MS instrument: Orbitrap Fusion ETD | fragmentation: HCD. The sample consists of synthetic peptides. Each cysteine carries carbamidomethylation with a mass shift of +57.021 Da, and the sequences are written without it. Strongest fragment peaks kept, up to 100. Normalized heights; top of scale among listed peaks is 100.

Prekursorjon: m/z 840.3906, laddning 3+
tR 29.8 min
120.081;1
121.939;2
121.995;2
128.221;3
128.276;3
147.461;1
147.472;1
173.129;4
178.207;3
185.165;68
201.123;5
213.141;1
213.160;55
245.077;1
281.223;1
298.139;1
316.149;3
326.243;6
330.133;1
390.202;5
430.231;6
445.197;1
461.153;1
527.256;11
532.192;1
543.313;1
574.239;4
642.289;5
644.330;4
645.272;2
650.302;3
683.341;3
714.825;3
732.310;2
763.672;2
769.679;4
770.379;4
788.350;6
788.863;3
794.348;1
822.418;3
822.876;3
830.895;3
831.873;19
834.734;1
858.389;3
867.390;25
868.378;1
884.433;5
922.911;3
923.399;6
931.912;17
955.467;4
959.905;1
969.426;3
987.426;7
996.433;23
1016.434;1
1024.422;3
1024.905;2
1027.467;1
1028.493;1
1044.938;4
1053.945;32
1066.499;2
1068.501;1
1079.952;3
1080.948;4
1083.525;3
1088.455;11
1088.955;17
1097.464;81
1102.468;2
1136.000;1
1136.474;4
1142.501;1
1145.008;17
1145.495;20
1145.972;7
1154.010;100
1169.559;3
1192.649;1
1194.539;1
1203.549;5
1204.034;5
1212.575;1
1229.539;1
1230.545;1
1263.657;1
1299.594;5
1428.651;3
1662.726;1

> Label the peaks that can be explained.
120.081 imm F; 173.129 int LS-CO; 185.165 a2; 201.123 int LS; 213.160 b2; 245.077 int DE; 298.139 int LSD-H2O; 316.149 int LSD; 326.243 b3; 330.133 int EEA; 390.202 y3; 445.197 int LSDE; 461.153 int SDEE; 527.256 y4; 642.289 y5; 650.302 y11(2+); 714.825 y12(2+); 769.679 y20(3+); 770.379 y6; 788.350 y13(2+); 788.863 y13(2+) isotope; 822.876 y14-H2O(2+); 831.873 y14(2+); 834.734 precursor-NH3(3+); 858.389 y15-H2O(2+); 867.390 y15(2+); 884.433 y7; 922.911 y16-H2O(2+); 923.399 y16-NH3(2+); 931.912 y16(2+); 955.467 y8; 987.426 y17-H2O(2+); 996.433 y17(2+); 1044.938 y18-H2O(2+); 1053.945 y18(2+); 1066.499 y9-NH3; 1083.525 y9; 1088.455 y19-H2O(2+); 1088.955 y19-NH3(2+); 1097.464 y19(2+); 1145.008 y20-H2O(2+); 1145.495 y20-NH3(2+); 1154.010 y20(2+); 1194.539 y10-H2O; 1203.549 y21(2+); 1204.034 y21(2+) isotope; 1212.575 y10; 1299.594 y11; 1428.651 y12; 1662.726 y14

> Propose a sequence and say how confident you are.
LVLSDEEASFESEQANKDHNEK - 99%